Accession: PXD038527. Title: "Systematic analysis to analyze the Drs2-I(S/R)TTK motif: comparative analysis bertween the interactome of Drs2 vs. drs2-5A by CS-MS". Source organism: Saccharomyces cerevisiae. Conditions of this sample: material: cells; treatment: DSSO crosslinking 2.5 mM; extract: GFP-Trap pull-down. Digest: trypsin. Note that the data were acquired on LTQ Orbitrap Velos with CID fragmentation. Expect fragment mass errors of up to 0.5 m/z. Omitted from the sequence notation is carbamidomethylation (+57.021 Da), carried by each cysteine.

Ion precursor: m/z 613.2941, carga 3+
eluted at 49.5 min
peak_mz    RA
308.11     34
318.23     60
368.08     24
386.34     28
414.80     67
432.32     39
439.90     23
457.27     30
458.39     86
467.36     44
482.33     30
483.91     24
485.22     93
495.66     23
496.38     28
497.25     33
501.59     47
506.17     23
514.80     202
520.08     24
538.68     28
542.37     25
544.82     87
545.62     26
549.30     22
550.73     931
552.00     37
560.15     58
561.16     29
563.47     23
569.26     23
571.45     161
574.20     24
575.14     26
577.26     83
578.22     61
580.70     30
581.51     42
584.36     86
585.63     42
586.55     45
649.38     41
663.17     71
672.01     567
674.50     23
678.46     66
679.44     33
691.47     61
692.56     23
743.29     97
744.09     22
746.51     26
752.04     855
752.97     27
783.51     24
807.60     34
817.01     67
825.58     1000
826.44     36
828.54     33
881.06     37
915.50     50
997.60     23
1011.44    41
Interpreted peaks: 318.23: b3-H2O | 432.32: y4 | 458.39: y8++ | 514.80: y9++ | 542.37: y5-H2O | 544.82: y14-H2O+++ | 550.73: y14+++ | 571.45: y10++ | 584.36: y15+++ | 672.01: y12++ | 691.47: y6 | 692.56: y6 iso1 | 743.29: y13-H2O++ or y13-NH3++ | 752.04: y13++ | 825.58: y14++ | 828.54: y7 | 915.50: y8
Top candidate: STFCNSIISHMQTVGR, 99%
Modified residues: only the fixed ones | Molecular formula: C76H124N24O25S2 | Theoretical neutral mass: 1836.8611 Da | Bond coverage: 10 of 15 | Taxon: Saccharomyces cerevisiae | Stretches of unproven order: N5-S6, M11-Q12, T13-R16